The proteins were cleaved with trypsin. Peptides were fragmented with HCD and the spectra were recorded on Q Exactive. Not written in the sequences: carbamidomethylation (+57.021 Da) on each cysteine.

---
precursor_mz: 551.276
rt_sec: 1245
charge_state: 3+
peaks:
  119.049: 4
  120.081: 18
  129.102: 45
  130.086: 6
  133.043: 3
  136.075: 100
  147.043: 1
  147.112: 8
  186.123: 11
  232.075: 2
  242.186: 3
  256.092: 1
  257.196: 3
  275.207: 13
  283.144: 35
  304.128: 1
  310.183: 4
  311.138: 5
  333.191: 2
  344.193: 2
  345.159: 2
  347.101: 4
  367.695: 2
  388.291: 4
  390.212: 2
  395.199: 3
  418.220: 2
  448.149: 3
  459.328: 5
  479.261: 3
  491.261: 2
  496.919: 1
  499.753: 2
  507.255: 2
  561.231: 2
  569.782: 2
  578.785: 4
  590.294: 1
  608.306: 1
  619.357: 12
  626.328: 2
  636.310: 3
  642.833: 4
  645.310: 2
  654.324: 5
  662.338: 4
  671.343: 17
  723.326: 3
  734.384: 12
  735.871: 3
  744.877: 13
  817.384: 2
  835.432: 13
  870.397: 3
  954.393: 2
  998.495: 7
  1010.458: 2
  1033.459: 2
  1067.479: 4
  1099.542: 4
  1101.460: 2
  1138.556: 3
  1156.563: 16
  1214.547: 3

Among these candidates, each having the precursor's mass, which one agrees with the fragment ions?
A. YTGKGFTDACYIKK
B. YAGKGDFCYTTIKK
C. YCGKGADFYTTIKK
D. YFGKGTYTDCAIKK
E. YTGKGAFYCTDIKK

Candidate D. Looking at matched b and y ions, we get 10 for A, 4 for B, 4 for C, 22 for D and 5 for E.

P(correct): 0.99
Matched peaks:
mz,ion
147.11,y1
275.21,y2
388.29,y3
459.33,y4
619.36,y5
310.18,y5^2
734.38,y6
367.70,y6^2
835.43,y7
418.22,y7^2
998.50,y8
499.75,y8^2
1099.54,y9
1156.56,y10
578.79,y10^2
642.83,y11^2
671.34,y12^2
744.88,y13^2
496.92,y13^3
311.14,b2
654.32,b6
817.38,b7
1033.46,b9
129.10,y1-H2O
130.09,y1-NH3
257.20,y2-H2O
1138.56,y10-H2O
569.78,y10-H2O^2
662.34,y12-H2O^2
735.87,y13-H2O^2
636.31,b6-H2O
283.14,a2
626.33,a6
186.12,internal GK
232.08,internal CA
242.19,internal IK
333.19,internal FGK
344.19,internal GKGT
345.16,internal CAI
347.10,internal DCA
390.21,internal FGKG
448.15,internal TDCA
120.08,imm(F)
133.04,imm(C(cam))
136.08,imm(Y)